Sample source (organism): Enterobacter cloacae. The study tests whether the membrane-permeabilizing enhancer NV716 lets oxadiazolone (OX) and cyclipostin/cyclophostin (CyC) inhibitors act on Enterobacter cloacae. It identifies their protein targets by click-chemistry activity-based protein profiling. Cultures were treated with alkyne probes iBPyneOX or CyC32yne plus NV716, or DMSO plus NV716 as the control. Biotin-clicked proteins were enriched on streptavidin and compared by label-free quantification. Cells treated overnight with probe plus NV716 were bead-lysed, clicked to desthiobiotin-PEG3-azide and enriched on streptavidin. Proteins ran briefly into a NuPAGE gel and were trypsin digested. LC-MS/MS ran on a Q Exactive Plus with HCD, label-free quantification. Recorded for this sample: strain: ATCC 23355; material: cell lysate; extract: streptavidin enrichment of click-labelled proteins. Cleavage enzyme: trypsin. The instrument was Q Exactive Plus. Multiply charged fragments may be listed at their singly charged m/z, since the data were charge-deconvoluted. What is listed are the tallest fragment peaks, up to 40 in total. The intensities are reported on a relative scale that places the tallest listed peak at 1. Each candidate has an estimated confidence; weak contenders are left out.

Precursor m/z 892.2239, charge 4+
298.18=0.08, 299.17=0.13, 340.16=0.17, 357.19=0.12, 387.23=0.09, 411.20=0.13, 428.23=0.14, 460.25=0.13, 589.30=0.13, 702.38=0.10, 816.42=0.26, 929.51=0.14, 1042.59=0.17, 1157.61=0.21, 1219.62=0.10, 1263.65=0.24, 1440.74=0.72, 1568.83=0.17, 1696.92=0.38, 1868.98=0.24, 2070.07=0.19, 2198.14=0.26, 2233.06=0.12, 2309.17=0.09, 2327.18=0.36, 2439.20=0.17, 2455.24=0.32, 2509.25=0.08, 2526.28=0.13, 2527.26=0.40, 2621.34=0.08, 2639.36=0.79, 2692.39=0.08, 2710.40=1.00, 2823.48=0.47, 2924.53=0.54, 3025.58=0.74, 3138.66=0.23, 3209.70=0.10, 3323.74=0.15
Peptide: AK[Carbamyl]NALTTLALAQEESLGDKKPADDLLNLEGLDR
Chance of being right: 85%
Calculated mass: 3564.8635 Da
Error: +0.8 ppm
Cleavages seen: 23 of 32
Stretches of unproven order: A1-K2, E14-L16, G17-D18, P21-D23, G30-R33
Peaks accounted for:
- 299.17: internal NAL
- 340.16: b3-NH3
- 357.19: b3
- 387.23: internal ALTT
- 411.20: b4-NH3
- 428.23: b4
- 460.25: y4
- 589.30: y5
- 702.38: y6
- 816.42: y7
- 929.51: y8
- 1042.59: y9
- 1157.61: y10
- 1219.62: y22-NH3++
- 1263.65: y23++
- 1440.74: y13
- 1568.83: y14
- 1696.92: y15
- 1868.98: y17
- 2198.14: y20
- 2309.17: y21-H2O
- 2327.18: y21
- 2455.24: y22
- 2509.25: y23-NH3
- 2526.28: y23
- 2621.34: y24-H2O
- 2639.36: y24
- 2692.39: y25-H2O
- 2710.40: y25
- 2823.48: y26
- 2924.53: y27
- 3025.58: y28
- 3138.66: y29
- 3209.70: y30
- 3323.74: y31